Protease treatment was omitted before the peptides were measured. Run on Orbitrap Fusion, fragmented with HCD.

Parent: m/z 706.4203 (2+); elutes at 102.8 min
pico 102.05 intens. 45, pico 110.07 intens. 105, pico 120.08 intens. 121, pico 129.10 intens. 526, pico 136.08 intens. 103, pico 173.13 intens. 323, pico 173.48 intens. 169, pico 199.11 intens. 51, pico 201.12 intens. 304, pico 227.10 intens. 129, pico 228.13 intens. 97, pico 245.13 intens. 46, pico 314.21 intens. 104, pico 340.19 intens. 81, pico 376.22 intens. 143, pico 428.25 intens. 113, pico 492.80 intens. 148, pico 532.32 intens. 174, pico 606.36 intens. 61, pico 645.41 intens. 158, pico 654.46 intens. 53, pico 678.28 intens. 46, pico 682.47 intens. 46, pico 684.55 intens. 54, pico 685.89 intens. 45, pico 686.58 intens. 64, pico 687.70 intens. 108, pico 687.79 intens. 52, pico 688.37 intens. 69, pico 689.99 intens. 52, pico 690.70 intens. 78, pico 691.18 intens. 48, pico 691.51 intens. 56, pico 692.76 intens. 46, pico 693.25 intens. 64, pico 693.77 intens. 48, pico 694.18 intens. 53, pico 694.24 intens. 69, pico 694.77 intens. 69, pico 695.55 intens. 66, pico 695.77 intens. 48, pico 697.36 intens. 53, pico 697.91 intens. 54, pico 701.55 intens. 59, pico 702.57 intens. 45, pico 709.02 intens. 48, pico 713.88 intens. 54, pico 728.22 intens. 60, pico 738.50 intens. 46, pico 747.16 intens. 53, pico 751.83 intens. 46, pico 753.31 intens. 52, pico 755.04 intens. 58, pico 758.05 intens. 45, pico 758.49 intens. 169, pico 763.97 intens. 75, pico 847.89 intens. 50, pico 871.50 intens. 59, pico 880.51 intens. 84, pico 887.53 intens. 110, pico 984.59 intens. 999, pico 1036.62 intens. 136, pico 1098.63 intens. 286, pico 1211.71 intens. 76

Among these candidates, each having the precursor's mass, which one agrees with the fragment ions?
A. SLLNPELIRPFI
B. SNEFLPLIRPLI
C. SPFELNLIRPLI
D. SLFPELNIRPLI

A
A count of matched b and y ions gives 15 for A, 0 for B, 0 for C and 3 for D.

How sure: 0.99
Fragment annotation:
imm E 102.05
imm F 120.08
a2 173.13
internal PE-CO 199.11
b2 201.12
internal PE 227.10
internal LN 228.13
internal PF 245.13
b3 314.21
internal PEL 340.19
y3 376.22
b4 428.25
y8^2 492.80
y4 532.32
y10^2 606.36
y5 645.41
precursor-NH3^2 697.91
y6 758.49
b8 880.51
y7 887.53
y8 984.59
b9 1036.62
y9 1098.63
y10 1211.71